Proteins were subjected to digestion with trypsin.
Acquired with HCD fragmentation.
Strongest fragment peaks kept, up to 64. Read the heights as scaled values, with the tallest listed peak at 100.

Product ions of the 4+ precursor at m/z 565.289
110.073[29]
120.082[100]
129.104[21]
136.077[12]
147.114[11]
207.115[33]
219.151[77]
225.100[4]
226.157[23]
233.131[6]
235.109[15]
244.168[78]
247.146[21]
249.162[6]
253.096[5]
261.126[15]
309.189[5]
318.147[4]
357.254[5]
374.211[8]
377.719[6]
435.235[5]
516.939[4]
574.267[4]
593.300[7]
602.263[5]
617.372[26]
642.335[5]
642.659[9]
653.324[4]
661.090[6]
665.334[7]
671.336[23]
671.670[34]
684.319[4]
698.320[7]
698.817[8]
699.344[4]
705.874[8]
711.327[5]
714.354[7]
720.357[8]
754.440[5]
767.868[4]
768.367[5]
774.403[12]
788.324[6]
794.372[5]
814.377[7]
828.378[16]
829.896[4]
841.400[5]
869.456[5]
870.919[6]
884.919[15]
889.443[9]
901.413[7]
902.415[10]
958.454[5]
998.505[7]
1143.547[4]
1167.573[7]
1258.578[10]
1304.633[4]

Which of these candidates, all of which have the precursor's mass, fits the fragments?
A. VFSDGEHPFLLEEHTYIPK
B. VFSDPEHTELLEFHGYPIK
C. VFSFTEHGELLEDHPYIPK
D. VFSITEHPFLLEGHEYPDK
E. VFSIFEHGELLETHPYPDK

C, namely VFSFTEHGELLEDHPYIPK.

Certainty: 0.99
Explained peaks:
| m/z | ion |
|---|---|
| 120.082 | imm F |
| 244.168 | y2 |
| 219.151 | a2 |
| 671.670 | y17 3+ isotope |
| 207.115 | internal FS-CO |
| 110.073 | imm H |
| 617.372 | y5 |
| 226.157 | y2-H2O |
| 671.336 | y17 3+ |
| 247.146 | b2 |
| 129.104 | y1-H2O |
| 261.126 | internal PY |
| 235.109 | internal FS |
| 136.077 | imm Y |
| 774.403 | y13 2+ |
| 147.114 | y1 |
| 889.443 | y15 2+ |
| 720.357 | y18 3+ |
| 374.211 | internal PYI |
| 705.874 | y12 2+ |
| 998.505 | y8 |
| 593.300 | y15 3+ |
| 377.719 | y6 2+ |
| 233.131 | internal PY-CO |
| 357.254 | y3 |
| 754.440 | y6 |
| 869.456 | y7 |
| 253.096 | internal DH |
| 435.235 | y7 2+ |
| 309.189 | y5 2+ |
| 225.100 | internal DH-CO |